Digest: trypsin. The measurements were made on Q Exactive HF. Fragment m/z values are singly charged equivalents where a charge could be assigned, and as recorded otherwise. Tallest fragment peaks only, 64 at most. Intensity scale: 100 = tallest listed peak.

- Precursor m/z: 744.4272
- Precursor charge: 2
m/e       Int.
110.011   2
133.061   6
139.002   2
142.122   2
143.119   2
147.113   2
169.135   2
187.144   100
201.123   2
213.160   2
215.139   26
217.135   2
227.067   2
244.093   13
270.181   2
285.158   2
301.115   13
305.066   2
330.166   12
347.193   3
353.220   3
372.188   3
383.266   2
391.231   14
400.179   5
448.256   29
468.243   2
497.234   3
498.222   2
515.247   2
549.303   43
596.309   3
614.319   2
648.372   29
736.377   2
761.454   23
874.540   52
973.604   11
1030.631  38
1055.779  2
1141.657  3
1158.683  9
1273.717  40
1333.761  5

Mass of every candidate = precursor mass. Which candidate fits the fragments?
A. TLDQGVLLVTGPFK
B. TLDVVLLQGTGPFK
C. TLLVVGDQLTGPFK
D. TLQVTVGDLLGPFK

TLDQGVLLVTGPFK, option A.

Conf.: 99%
Peak labels: 147.11 [y1]; 187.14 [a2]; 201.12 [internal VT]; 213.16 [internal VL]; 215.14 [b2]; 244.09 [internal DQ]; 270.18 [internal GVL]; 285.16 [internal QGV]; 301.12 [internal DQG]; 330.17 [b3]; 383.27 [internal GVLL]; 391.23 [y3]; 448.26 [y4]; 497.23 [b5-H2O]; 498.22 [b5-NH3]; 515.25 [b5]; 549.30 [y5]; 596.31 [b6-H2O]; 614.32 [b6]; 648.37 [y6]; 761.45 [y7]; 874.54 [y8]; 973.60 [y9]; 1030.63 [y10]; 1141.66 [y11-NH3]; 1158.68 [y11]; 1273.72 [y12]